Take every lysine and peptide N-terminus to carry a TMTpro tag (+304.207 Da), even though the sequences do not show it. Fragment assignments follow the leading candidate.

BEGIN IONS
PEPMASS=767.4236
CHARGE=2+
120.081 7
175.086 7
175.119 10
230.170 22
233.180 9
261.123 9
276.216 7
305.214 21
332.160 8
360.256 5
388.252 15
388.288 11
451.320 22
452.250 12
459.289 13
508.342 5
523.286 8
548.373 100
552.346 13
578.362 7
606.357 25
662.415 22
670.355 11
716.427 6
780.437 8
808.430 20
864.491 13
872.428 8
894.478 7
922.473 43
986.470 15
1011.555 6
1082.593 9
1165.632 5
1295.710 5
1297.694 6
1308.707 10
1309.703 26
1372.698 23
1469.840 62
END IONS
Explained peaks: 451.320 (y1), 548.373 (y2), 662.415 (y3), 864.491 (y4), 1011.555 (y5), 1082.593 (y6), 452.250 (b1), 523.286 (b2), 670.355 (b3), 872.428 (b4), 986.470 (b5), 459.289 (b2-CH4SO), 606.357 (b3-CH4SO), 808.430 (b4-CH4SO), 922.473 (b5-CH4SO), 120.081 (immonium F), 305.214 (tag ion)
Hits: {"M[Oxidation]AFW[Oxidation]NPK": "90%"}
Modifications: oxidation on M1 and oxidation on W4; Elemental formula: C59[13C]14H110N12[15N]4O17S; Theoretical neutral mass: 1532.8307 Da; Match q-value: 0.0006; Observed mass: 1532.833 Da

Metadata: Sample organism: Mus musculus. Sample details: strain: C57BL/6J; genotype: wild type; mixed in run: ages 6, 15, 24 and 30 months. Digestion of the proteins employed trypsin. Instrument of acquisition: Orbitrap Fusion Lumos.